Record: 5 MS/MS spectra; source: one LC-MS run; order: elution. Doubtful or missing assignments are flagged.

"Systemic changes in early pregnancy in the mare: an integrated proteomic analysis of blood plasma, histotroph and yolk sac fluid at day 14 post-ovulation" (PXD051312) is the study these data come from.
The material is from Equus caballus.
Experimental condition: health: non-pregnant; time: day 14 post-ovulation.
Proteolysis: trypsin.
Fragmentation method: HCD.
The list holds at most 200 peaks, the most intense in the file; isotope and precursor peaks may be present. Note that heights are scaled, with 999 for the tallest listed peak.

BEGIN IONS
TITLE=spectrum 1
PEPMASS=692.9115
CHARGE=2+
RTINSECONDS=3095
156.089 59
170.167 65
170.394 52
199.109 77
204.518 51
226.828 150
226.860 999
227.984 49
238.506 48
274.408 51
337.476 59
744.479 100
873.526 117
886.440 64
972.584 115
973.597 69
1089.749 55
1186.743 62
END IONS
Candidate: TPTLVEIGRTLGK, highly likely, 90%
Chemical formula: C61H109N17O19
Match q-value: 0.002
Organism: Equus caballus
Neutral mass: 1383.808 Da
Residues whose order the peaks leave open: T1-P2, T3-L4, I7-K13
Ion assignments: 199.109: b2; 744.479: y7; 873.526: y8; 972.584: y9

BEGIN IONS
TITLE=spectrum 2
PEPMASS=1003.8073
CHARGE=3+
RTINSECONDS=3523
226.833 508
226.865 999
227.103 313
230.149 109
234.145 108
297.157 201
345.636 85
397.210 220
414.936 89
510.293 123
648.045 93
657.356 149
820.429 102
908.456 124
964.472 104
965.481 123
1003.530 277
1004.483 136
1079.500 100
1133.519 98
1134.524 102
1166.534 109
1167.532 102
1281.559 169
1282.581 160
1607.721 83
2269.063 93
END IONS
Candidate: GQPEPETKYSTTPAQLDSDGSYFLYSK, highly likely, 90%
Chemical formula: C134H197N31O48
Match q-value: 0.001
Neutral mass: 3008.400 Da
Residues whose order the peaks leave open: G1-L16, G20-S21, S26-K27
Ion assignments: 234.145: y2; 297.157: int. PAQ; 397.210: y3; 510.293: y4; 657.356: y5; 820.429: y6; 964.472: y8; 965.481: y8 M+1; 1079.500: y9; 1166.534: y10; 1167.532: y10 M+1; 1281.559: y11

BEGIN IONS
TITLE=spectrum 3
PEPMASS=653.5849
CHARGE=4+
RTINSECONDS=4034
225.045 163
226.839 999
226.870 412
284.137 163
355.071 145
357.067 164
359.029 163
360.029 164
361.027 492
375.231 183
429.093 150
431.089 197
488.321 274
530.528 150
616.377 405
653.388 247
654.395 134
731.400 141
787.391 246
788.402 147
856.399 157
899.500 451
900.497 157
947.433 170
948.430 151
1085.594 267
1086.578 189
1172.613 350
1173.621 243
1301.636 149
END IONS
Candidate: C[Carbamidomethyl]SGRIVGGC[Carbamidomethyl]VAIAHSWPWQISLR with an M+1 precursor, highly likely, 90%
Chemical formula: C115H180N36O30S2
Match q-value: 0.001
Organism: Equus caballus
Neutral mass: 2610.310 Da (M+1 peak)
Residues whose order the peaks leave open: C1-G8, V10-A13, P17-W18, S21-R23
Ion assignments: 284.137: int. WP; 375.231: y3; 488.321: y4; 616.377: y5; 787.391: b8; 788.402: b8 M+1; 856.399: b16++; 899.500: y7; 900.497: y7 M+1; 947.433: b9; 948.430: b9 M+1; 1085.594: y8; 1172.613: y9; 1173.621: y9 M+1; 1301.636: b13

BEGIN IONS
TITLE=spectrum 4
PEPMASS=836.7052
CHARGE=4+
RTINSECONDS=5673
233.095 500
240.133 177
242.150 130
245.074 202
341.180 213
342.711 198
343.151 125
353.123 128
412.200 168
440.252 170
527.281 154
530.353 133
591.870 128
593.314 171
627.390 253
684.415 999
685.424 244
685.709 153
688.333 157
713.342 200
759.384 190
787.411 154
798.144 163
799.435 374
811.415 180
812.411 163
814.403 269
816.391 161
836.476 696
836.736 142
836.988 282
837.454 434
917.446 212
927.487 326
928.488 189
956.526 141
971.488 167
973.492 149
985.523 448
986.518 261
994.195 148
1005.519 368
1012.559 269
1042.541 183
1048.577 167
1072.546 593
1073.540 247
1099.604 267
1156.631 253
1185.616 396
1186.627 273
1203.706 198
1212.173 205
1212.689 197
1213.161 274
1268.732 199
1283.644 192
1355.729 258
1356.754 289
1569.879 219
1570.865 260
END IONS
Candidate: MTMDSAGLLLLTSPDKVTIGLLSWDGPGKGLR with an M+1 precursor, highly likely, 90%
Chemical formula: C148H248N38O45S2
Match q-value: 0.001
Organism: Equus caballus
Neutral mass: 3342.792 Da (M+1 peak)
Residues whose order the peaks leave open: M1-T2, M3-L8, L10-T12, S13-P14, D15-V17, T18-I19, G20-L21, P27-R32
Ion assignments: 233.095: b2; 242.150: int. AGL; 341.180: int. PDK; 342.711: y7++; 593.314: y11++; 627.390: y6; 684.415: y7; 685.424: y7 M+1; 799.435: y8; 956.526: y18++; 985.523: y9; 986.518: y9 M+1; 1048.577: y20++; 1072.546: y10; 1185.616: y11; 1186.627: y11 M+1; 1212.173: y23++; 1268.732: y24++; 1355.729: y13; 1569.879: y15

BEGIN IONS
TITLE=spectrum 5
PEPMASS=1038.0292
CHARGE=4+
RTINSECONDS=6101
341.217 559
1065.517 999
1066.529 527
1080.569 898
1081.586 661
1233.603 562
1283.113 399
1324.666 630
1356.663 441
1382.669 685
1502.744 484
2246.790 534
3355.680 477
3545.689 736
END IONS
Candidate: NLLIFHVDQPFLFVLWDQQ[Deamidated]HKFPVFMGRVYDPMA, less likely, 30%; or NLLIFHVDQPFLFVLWDQ[Deamidated]QHKFPVFMGRVYDPMA, less likely, 30%; or something else, about even, 40%
Neutral mass: 4148.088 Da
Ion assignments for the first candidate: 341.217: b3; 1080.569: b9; 1233.603: y20++; 1283.113: y21++; 1356.663: y22++; 1382.669: y12